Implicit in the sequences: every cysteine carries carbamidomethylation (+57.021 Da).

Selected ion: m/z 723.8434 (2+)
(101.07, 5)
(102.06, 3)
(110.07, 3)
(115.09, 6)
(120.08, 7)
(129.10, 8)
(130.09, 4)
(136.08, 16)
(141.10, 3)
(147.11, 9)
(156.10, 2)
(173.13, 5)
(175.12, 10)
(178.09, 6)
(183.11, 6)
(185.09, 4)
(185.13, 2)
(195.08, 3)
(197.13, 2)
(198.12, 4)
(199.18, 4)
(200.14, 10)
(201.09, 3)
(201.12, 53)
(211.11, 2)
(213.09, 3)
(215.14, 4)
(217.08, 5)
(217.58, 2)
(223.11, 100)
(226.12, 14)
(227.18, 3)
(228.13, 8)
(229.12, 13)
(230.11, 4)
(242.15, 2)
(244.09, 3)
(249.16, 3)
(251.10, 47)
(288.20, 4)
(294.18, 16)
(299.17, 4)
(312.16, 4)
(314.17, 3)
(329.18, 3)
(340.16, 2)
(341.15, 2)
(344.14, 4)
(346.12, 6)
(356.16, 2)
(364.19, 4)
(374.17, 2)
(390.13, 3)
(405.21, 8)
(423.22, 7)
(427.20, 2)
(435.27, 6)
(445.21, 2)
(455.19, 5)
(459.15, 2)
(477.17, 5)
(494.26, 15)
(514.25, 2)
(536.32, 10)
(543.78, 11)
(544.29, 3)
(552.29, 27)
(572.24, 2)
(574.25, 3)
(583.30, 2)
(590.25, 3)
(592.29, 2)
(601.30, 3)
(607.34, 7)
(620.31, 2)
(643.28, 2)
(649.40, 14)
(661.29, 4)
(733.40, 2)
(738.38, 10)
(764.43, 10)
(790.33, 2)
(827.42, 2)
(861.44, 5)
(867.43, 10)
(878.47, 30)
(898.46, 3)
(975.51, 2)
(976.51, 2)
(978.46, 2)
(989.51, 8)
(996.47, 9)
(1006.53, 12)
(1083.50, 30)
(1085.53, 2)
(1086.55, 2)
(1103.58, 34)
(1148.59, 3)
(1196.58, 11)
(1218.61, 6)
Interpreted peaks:
147.11 → y1
294.18 → y2
423.22 → y3
494.26 → y4
607.34 → y5
738.38 → y6
867.43 → y7
996.47 → y8
1083.50 → y9
1196.58 → y10
251.10 → b2
364.19 → b3
129.10 → y1-H2O
130.09 → y1-NH3
405.21 → y3-H2O
978.46 → y8-H2O
223.11 → a2
314.17 → LAE internal
346.12 → SEE internal
356.16 → EML-H2O internal
374.17 → EML internal
390.13 → EEM internal
445.21 → EMLA internal
477.17 → SEEM internal
102.06 → Imm-E
120.08 → Imm-F
136.08 → Imm-Y
Potential peptides:
* SYLSEEMLAEFK	99%
Chemical formula: C65H99N13O22S | Calculated mass: 1445.6748 Da | Error: -1.8 ppm | Measured neutral mass: 1445.672 Da | Residues the ladder does not order: S1-Y2

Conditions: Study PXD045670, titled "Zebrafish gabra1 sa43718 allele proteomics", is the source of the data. The analysed material came from Danio rerio. Sample conditions: material: whole brain homogenate. The peptides come from proteins digested with trypsin. Measurements were performed with Q Exactive as the instrument.